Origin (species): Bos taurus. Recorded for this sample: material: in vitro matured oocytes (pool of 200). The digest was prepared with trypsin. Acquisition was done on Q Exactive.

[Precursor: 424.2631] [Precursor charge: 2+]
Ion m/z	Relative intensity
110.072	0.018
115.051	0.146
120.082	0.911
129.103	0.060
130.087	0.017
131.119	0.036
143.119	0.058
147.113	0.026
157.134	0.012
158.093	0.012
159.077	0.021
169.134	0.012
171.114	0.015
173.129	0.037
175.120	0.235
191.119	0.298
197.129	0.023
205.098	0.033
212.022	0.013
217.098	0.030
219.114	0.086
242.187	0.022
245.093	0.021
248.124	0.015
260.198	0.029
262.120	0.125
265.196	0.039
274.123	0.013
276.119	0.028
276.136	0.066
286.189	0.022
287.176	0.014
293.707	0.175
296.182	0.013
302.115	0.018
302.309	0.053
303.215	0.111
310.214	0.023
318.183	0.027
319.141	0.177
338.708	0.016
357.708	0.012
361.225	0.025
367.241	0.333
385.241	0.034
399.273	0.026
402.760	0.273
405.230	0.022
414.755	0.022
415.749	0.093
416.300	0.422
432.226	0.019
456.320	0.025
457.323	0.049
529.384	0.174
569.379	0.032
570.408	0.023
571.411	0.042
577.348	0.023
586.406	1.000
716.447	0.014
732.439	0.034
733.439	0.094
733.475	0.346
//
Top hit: NFGLKLR (confidence 0.75); else something unlisted (confidence 0.25)
Neutral mass: 846.512 Da
Peak labels:
- y1 +R, 175.120
- y3 +KL, 416.300
- y4 +L, 529.384
- y4++, 265.196
- y5 +G, 586.406
- y5++, 293.707
- y6 +F, 733.475
- y6++, 367.241
- b2 +NF, 262.120
- b3 +G, 319.141
- b4 +L, 432.226
- y1-NH3, 158.093
- y3-NH3, 399.273
- y5-NH3, 569.379
- y6-NH3, 716.447
- b2-NH3, 245.093
- b3-NH3, 302.115
- precursor-NH3++, 415.749
- internal GL-CO, 143.119
- internal GL, 171.114
- internal FG, 205.098
- internal LK, 242.187
- internal FGL, 318.183
- imm. F, 120.082